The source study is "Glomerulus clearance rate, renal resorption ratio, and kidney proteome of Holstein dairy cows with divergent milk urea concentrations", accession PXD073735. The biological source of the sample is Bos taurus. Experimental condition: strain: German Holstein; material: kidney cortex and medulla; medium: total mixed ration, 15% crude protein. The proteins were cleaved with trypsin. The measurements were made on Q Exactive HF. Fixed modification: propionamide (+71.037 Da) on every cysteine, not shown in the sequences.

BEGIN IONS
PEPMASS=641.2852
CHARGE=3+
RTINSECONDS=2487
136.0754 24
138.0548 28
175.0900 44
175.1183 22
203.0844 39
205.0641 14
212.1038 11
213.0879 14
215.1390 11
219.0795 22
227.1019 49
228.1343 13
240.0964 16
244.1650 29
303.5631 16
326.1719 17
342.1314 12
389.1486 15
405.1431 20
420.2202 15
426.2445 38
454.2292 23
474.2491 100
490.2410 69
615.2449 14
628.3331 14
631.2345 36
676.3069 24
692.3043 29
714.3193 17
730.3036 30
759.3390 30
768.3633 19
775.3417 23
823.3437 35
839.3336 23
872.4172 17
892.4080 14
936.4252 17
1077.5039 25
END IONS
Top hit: AM[+15.9949]ADPEVQQIM[+15.9949]SDPAMR (leaning) or AM[+15.9949]ADPEVQQIMSDPAM[+15.9949]R (doubtful)
Precursor neutral mass: 1920.834 Da
Annotated peaks for the leading candidate: 175.1183: y1 | 219.0795: b2 | 326.1719: int PEV | 342.1314: int DPE | 405.1431: b4 | 454.2292: int PEVQ | 474.2491: y4 | 631.2345: b6 | 676.3069: y6 | 730.3036: b7 | 759.3390: y7-CH4SO | 823.3437: y7 | 936.4252: y8